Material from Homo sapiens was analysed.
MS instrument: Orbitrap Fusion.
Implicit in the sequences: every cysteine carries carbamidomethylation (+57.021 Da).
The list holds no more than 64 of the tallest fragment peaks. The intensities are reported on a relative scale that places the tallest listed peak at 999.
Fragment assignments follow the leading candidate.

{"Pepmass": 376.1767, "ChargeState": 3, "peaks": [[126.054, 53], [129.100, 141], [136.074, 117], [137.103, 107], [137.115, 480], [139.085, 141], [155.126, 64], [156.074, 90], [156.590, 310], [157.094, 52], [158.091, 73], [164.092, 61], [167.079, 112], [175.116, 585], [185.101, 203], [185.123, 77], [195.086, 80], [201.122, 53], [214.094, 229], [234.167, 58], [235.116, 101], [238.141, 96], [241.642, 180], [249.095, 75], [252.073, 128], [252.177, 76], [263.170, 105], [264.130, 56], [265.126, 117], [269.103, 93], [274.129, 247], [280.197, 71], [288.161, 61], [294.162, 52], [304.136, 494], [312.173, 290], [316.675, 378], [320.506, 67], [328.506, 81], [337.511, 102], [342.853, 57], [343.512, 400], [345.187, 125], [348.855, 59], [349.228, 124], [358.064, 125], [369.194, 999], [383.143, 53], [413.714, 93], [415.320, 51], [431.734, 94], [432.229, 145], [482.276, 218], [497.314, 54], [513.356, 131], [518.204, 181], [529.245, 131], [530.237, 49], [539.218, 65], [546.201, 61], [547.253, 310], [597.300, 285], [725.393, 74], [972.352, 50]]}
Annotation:
- 175.116: y1+ +R
- 312.173: y2+ +H
- 156.590: y2++
- 369.194: y3+ +G
- 185.101: y3++
- 482.276: y4+ +L
- 241.642: y4++
- 597.300: y5+ +D
- 725.393: y6+ +K
- 431.734: y7++ +H
- 320.506: y8+++ +P
- 158.091: y1-NH3+
- 294.162: y2-H2O+
- 167.079: b2-H3PO4+
- 304.136: b3-H3PO4+
- 432.229: b4-H3PO4+
- 547.253: b5-H3PO4+
- 274.129: b5-H3PO4++
- 343.512: precursor-H3PO4+++
- 195.086: int. GH
- 235.116: int. PH
- 157.094: y2++ M+1
Proposed sequence: S[Phospho]PHKDLGHR
Assignment confidence: 99%
PTMs: phosphorylation on S1 | Formula: C44H72N17O16P | Error: +0.2 ppm | Intensity explained: 54% | Bonds covered: 8 of 8 | Protein: UBX domain-containing protein 7 (UBXN7, O94888) | Protein's organism: Homo sapiens | Order not shown by the fragments: none